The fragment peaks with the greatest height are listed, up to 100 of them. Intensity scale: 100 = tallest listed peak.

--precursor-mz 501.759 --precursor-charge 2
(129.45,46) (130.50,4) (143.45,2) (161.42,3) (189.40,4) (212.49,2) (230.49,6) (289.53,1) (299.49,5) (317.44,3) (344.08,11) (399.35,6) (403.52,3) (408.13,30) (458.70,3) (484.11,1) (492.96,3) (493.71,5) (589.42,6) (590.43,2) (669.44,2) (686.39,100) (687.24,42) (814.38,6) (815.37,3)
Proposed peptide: STKPWNGGR
How sure: 0.99
Formula: C43H67N15O13
Share of listed intensity explained: 73%
Bonds covered: 5 of 8
Protein's organism: Mus musculus
Order not shown by the fragments: N6-R9
Peak annotations:
161.42	a2+
189.40	b2+
299.49	b3-H2O+
317.44	b3+
344.08	y6++
403.52	y4+
408.13	y7++
458.70	y8++
492.96	parent-H2O++
589.42	y5+
590.43	y5+ isotope
669.44	y6-NH3+
686.39	y6+
687.24	y6+ isotope

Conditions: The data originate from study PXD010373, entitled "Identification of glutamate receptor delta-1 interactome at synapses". Sample source (organism): Mus musculus. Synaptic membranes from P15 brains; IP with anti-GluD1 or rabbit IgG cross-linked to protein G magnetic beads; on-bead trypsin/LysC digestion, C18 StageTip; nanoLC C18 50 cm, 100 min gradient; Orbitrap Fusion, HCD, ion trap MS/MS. Recorded for this sample: strain: Swiss; material: brain synaptic membrane fraction; time: postnatal day 15; extract: immunoprecipitation, on-bead tryptic digest. Cleavage enzyme: trypsin. MS instrument: Orbitrap Fusion Lumos | fragmentation: HCD. Fragment tolerance: 0.5 m/z.